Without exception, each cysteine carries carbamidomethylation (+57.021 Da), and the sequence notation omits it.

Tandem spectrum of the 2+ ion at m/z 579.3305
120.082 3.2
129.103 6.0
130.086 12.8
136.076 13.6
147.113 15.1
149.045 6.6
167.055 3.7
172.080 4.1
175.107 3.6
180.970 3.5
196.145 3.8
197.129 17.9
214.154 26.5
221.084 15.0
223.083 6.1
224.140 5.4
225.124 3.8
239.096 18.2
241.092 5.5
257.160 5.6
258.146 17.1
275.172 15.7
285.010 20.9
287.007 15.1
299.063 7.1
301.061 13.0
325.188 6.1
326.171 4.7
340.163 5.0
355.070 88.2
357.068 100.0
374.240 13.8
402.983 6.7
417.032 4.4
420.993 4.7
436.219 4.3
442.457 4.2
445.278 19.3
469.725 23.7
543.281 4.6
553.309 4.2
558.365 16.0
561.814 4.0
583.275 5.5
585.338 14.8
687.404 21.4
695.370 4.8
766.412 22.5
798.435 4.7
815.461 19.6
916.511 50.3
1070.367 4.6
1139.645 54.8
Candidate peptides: {"QLTQELAVQK": "99%"}
Modified residues: none | Molecular formula: C50H88N14O17 | Precursor error: +1.1 ppm | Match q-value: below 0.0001 | Stretches of unproven order: Q1-L2
Ions assigned:
y1-H2O+ 129.103
y1-NH3+ 130.086
y1+ 147.113
a2+ 214.154
b2-H2O+ 224.140
b2-NH3+ 225.124
y2-H2O+ 257.160
y2-NH3+ 258.146
y2+ 275.172
b3-H2O+ 325.188
b3-NH3+ 326.171
y3+ 374.240
y4+ 445.278
y5+ 558.365
b5-NH3+ 583.275
y6+ 687.404
b6-H2O+ 695.370
b7-H2O+ 766.412
y7-NH3+ 798.435
y7+ 815.461
y8+ 916.511

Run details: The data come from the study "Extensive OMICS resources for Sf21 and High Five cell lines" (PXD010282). Organisms in this study: Spodoptera frugiperda and Trichoplusia ni. Sample conditions: strain: High Five; material: cells; extract: tryptic peptides, high pH reversed-phase prefractionated; method: MaxQuant Andromeda peak list, HCD FTMS. The proteins had been digested by trypsin. Where isotope peaks gave a fragment's charge, it was converted to its singly charged m/z.